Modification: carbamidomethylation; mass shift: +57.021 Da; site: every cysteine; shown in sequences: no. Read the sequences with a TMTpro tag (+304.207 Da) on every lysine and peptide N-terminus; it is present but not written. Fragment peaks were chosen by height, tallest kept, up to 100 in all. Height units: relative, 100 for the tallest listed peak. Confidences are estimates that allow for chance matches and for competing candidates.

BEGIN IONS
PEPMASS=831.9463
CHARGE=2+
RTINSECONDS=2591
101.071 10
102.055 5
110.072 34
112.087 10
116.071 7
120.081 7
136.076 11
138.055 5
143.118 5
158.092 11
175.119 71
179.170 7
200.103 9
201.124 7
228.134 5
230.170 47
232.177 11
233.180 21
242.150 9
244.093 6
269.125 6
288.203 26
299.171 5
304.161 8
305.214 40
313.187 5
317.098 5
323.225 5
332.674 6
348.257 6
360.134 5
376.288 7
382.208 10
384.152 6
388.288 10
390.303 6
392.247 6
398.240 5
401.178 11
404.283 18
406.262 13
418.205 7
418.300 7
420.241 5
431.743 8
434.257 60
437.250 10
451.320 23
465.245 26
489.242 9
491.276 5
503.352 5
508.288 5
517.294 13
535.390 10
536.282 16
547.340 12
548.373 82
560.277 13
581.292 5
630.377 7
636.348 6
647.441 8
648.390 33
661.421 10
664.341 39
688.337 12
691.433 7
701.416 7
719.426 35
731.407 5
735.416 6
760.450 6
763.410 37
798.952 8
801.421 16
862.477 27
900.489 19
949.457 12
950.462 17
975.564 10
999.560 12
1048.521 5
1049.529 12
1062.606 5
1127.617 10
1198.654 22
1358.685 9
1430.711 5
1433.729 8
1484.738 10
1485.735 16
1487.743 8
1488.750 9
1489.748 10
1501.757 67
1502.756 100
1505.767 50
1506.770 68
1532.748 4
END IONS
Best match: CAQVVLQAANER
Conf.: 99%
Modified residues: only the fixed ones; Elemental formula: C63[13C]7H120N20[15N]2O22S; Calculated monoisotopic mass: 1661.8844 Da; Mass error: -3.8 ppm; Bonds covered: 11 of 11; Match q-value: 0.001; Organism: Homo sapiens; Peptide ends: one end was not made by the enzyme
Explained peaks: y1 175.119 | y2 304.161 | y3 418.205 | y4 489.242 | y5 560.277 | y6 688.337 | y7 801.421 | y8 900.489 | y9 999.560 | y10 1127.617 | y11 1198.654 | b1 465.245 | b2 536.282 | b3 664.341 | b4 763.410 | b5 862.477 | b6 975.564 | y1-17 158.092 | y3-17 401.178 | y9-18^2 491.276 | a1 437.250 | a2 508.288 | a3 636.348 | a4 735.416 | internal-AQV 299.171 | internal-LQA 313.187 | internal-AQVV 398.240 | imm(Q) 101.071 | imm(E) 102.055 | imm(R-17) 112.087 | cleaved tag 305.214

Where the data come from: Material from Homo sapiens was analysed. Experimental condition: strain: PC3; fraction: 8. The peptides result from digestion with trypsin. Note that the data were acquired on Q Exactive with HCD fragmentation.